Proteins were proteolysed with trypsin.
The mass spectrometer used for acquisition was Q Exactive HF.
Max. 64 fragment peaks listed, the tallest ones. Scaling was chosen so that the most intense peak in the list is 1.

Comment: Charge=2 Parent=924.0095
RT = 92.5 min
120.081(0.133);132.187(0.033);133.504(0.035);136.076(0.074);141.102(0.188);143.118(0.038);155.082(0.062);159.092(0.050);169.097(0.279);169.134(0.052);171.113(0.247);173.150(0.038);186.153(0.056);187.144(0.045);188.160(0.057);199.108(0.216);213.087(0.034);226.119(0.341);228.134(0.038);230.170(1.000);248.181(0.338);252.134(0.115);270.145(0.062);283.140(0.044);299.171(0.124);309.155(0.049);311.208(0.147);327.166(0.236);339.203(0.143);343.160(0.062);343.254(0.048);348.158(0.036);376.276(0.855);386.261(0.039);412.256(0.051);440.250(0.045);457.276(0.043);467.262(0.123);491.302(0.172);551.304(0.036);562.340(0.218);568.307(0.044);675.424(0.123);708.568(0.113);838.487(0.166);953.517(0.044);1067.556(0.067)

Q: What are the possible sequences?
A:
1. TPAGLQVLNDYLADK(tmt) - 0.99

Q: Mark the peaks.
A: 136.08 imm(Y); 141.10 internal PA-CO; 169.10 internal PA; 171.11 a2; 199.11 b2; 226.12 internal PAG; 228.13 internal QV; 230.17 intact tag; 252.13 b3-H2O; 270.15 b3; 299.17 a4; 309.16 b4-H2O; 327.17 b4; 339.20 internal PAGL; 343.16 internal LND; 376.28 y1; 412.26 a5; 440.25 b5; 467.26 internal PAGLQ; 491.30 y2; 562.34 y3; 568.31 b6; 675.42 y4; 838.49 y5; 953.52 y6; 1067.56 y7

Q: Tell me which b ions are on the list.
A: b2, b3, b4, b5 and b6.

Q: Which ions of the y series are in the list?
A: y1, y2, y3, y4, y5, y6 and y7.